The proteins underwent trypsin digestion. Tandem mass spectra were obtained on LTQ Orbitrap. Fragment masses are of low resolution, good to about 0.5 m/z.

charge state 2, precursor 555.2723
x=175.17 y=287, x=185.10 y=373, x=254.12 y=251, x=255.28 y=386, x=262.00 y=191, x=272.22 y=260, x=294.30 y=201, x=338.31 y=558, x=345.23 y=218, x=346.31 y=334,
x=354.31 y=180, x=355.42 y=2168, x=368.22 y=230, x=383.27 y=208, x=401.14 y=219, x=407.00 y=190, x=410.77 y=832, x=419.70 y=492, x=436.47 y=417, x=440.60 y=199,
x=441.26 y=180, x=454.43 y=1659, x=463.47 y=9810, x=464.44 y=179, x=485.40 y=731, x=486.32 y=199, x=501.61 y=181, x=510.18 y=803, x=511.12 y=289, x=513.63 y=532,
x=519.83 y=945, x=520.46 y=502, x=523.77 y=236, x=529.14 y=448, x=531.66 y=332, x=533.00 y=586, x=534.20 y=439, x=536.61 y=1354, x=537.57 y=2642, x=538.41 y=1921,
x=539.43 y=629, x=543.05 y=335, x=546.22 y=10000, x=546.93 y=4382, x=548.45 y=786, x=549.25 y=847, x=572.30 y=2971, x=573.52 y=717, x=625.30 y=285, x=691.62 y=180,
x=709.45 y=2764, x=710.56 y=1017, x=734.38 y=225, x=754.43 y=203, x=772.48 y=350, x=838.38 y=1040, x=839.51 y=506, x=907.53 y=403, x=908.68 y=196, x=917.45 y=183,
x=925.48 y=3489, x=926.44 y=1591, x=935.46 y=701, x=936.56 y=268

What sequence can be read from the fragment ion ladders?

From precursor m/z 555.2723 and charge 2+, the neutral mass comes to 1108.530 Da.

y series, read from the C-terminus, starting from water plus a proton (19.018):
y1 175.17: +156.15 = R
y2 338.31: +163.14 = Y
y3 485.40: +147.09 = F
y4 572.30: +86.90 = S
y5 709.45: +137.15 = H
y6 838.38: +128.93 = E
y7 925.48: +87.10 = S
The last y ion falls 184.06 short of MH+, which corresponds to possibly A + L/I, or P + S

b ladder as read from the N-terminus, with a proton (1.007) as the base:
b2 185.10: +184.09 = possibly A + L/I, or P + S
b3 272.22: +87.12 = S
b4 401.14: +128.92 = E
b6 625.30: +224.16 = possibly H + S
b7 772.48: +147.18 = F
b8 935.46: +162.98 = Y
Interval from the last b ion to the full peptide (MH+ less H2O): 156.07 = R

From these steps alone: (184.09 Da)SEHSFYR.

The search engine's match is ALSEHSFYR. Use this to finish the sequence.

AL accounts for the 184.09 gap (calc. 184.121).
Total: 1108.530 Da calculated, 1108.530 Da from the precursor.

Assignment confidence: secure
Peak annotations:
- 175.17: y1
- 338.31: y2
- 485.40: y3
- 572.30: y4
- 709.45: y5
- 355.42: y5++
- 838.38: y6
- 925.48: y7
- 463.47: y7++
- 519.83: y8++
- 185.10: b2
- 272.22: b3
- 401.14: b4
- 625.30: b6
- 772.48: b7
- 935.46: b8
- 410.77: y6-H2O++
- 454.43: y7-H2O++
- 254.12: b3-H2O
- 383.27: b4-H2O
- 754.43: b7-H2O
- 917.45: b8-H2O
- 546.22: p-H2O++
- 486.32: y3 isotope
- 710.56: y5 isotope
- 839.51: y6 isotope
- 926.44: y7 isotope
- 936.56: b8 isotope